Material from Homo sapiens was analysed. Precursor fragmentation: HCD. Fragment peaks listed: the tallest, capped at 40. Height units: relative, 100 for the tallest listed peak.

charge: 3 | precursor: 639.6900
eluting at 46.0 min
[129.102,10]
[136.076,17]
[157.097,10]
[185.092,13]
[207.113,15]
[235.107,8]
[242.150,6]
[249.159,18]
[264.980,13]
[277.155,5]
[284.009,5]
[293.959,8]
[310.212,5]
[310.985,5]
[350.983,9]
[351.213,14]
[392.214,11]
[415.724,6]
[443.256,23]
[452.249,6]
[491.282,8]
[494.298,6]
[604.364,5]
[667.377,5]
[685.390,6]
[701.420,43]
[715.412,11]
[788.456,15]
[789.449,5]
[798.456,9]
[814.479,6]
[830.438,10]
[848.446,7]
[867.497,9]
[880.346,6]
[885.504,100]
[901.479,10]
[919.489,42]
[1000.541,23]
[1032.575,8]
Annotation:
392.21 y4
491.28 y5
604.36 y6
701.42 y7
351.21 y7^2
788.46 y8
885.50 y9
443.26 y9^2
235.11 b2
848.45 b8
919.49 b9
1032.58 b10
129.10 y1-H2O
867.50 y9-H2O
830.44 b8-H2O
415.72 b8-H2O^2
901.48 b9-H2O
207.11 a2
157.10 int(PS-CO)
185.09 int(PS)
310.21 int(PLV)
494.30 int(PSPLV)
136.08 Imm-Y
Candidate sequences: {"AYSKPTLSALPSPLVTSGK": "90%"}
PTMs: none | Theoretical neutral mass: 1916.0619 Da | Precursor mass error: -7.1 ppm | Share of listed intensity explained: 73% | Bonds covered: 9 of 18 | Taxon: Homo sapiens | Stretches of unproven order: A1-Y2, S3-S8, T16-K19